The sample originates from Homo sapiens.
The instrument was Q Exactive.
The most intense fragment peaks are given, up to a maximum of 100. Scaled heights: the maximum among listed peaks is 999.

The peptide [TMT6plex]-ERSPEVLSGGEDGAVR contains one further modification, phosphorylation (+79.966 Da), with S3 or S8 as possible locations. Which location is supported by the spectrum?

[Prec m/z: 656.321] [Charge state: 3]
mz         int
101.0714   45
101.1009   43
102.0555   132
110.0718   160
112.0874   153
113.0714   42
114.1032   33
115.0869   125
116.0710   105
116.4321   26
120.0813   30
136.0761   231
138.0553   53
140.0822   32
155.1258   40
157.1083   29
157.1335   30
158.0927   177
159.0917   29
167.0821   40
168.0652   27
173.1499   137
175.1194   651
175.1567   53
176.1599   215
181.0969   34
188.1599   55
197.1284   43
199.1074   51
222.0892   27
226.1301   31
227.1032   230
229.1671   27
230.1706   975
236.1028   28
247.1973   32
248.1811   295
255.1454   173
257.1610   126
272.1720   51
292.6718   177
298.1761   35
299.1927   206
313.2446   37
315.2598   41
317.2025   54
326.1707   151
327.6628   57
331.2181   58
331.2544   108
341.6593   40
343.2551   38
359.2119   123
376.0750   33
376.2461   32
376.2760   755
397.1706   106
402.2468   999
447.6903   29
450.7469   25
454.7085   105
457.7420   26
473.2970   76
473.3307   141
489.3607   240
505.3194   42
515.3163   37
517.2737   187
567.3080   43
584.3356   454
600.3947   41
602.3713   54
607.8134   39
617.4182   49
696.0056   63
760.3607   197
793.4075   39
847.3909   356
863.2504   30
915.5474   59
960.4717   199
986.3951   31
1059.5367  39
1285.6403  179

Supporting ion data: b5^2 at 454.7085, y10 at 960.4717 and y13 at 1285.6403. Fit: S3, not S8. Site = S3; peptide = [TMT6plex]-ERS[Phospho]PEVLSGGEDGAVR.

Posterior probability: 0.99
Fragment assignments:
175.1194 → y1 +R
402.2468 → y4 +GAV
517.2737 → y5 +D
760.3607 → y8 +GGE
847.3909 → y9 +S
960.4717 → y10 +L
1059.5367 → y11 +V
1285.6403 → y13 +PE
359.2119 → b1 +[TMT6plex]-E
515.3163 → b2 +R
341.6593 → b3^2 +S[Phospho]
454.7085 → b5^2 +PE
157.1083 → y1-H2O
158.0927 → y1-NH3
257.1610 → y2-NH3
584.3356 → b3-H3PO4
292.6718 → b3-H3PO4^2
331.2181 → a1
326.1707 → internal PEV
102.0555 → imm E
112.0874 → imm R-NH3
230.1706 → cleaved tag